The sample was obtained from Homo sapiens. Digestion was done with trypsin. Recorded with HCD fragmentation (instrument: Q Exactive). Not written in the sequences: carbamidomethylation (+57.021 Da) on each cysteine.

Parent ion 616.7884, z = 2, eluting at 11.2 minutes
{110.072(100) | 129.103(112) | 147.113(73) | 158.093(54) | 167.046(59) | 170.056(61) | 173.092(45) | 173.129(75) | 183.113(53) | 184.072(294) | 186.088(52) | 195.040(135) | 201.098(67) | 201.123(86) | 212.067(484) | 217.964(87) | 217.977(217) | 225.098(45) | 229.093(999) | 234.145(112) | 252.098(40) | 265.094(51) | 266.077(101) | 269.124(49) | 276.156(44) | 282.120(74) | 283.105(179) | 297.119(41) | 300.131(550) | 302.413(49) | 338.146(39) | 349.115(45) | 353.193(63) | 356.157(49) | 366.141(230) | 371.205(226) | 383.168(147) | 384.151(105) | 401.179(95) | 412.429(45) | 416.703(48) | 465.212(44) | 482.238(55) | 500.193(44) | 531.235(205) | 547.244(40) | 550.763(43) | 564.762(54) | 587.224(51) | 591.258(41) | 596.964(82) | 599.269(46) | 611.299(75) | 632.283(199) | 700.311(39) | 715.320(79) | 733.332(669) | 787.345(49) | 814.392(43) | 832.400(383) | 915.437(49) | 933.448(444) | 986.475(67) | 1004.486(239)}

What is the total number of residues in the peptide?
Peptide length = 11 residues.

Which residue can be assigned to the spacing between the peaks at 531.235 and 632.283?
The match is threonine (T): gap 101.048, residue mass 101.048.

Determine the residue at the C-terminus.
K, lysine.

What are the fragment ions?
| m/z | ion |
|---|---|
| 147.113 | y1 |
| 234.145 | y2 |
| 371.205 | y3 |
| 531.235 | y4 |
| 632.283 | y5 |
| 733.332 | y6 |
| 832.400 | y7 |
| 416.703 | y7^2 |
| 933.448 | y8 |
| 1004.486 | y9 |
| 229.093 | b2 |
| 300.131 | b3 |
| 401.179 | b4 |
| 129.103 | y1-18 |
| 353.193 | y3-18 |
| 715.320 | y6-18 |
| 814.392 | y7-18 |
| 915.437 | y8-18 |
| 986.475 | y9-18 |
| 550.763 | y10-18^2 |
| 212.067 | b2-17 |
| 282.120 | b3-18 |
| 283.105 | b3-17 |
| 383.168 | b4-18 |
| 384.151 | b4-17 |
| 482.238 | b5-18 |
| 201.098 | a2 |
| 158.093 | internal NA-28 |
| 173.092 | internal AT |
| 173.129 | internal TV-28 |
| 183.113 | internal TV-18 |
| 186.088 | internal NA |
| 201.123 | internal TV |
| 225.098 | internal HS |
| 500.193 | internal TTCH |
| 110.072 | immonium H |

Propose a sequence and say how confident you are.
NNATVTTCHSK, probability 0.99

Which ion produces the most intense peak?
m/z 229.093 is due to b2, that is, the first 2 residues (NN), charge 1+.